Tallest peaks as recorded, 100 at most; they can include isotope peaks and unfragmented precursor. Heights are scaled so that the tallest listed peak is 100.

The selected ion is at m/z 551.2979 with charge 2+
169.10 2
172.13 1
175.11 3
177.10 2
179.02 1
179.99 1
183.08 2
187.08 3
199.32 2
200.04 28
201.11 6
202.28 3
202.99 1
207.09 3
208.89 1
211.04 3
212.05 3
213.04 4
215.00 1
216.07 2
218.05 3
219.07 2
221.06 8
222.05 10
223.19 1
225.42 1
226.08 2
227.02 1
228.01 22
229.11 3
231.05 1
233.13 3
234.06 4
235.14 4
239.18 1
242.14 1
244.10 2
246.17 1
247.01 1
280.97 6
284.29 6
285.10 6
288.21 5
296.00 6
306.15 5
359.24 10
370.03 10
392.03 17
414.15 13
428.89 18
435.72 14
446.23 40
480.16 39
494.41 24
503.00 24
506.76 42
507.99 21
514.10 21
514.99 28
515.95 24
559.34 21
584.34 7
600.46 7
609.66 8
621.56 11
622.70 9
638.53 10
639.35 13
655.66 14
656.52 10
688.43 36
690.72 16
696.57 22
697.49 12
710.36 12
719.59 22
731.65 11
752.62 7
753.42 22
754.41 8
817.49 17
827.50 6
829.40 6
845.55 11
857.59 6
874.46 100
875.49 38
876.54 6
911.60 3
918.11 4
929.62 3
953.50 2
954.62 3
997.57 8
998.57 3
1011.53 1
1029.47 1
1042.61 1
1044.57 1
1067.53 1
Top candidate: NLGEELSALR, probability 99%
Modified residues: none | Chemical formula: C46H80N14O17 | Monoisotopic mass: 1100.5826 Da | Bond coverage: 9 of 9 | Order not fixed by the main ion series: none
Annotation: 175.11 y1 | 200.04 a2 | 211.04 b2-NH3 | 228.01 b2 | 288.21 y2 | 359.24 y3 | 414.15 b4 | 428.89 y8-H2O++ | 446.23 y4 | 494.41 y9++ | 559.34 y5 | 639.35 b6-NH3 | 688.43 y6 | 817.49 y7 | 874.46 y8 | 875.49 y8 13C

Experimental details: Biological source: Populus tremula x Populus alba. Recorded for this sample: strain: INRA 717-1B4; material: leaf; extract: chitin bead affinity pull-down, SDS-PAGE gel slice in-gel tryptic digest. enzyme=trypsin. Spectra from LTQ Orbitrap Velos. MS2 resolution: low (0.5 m/z tolerance).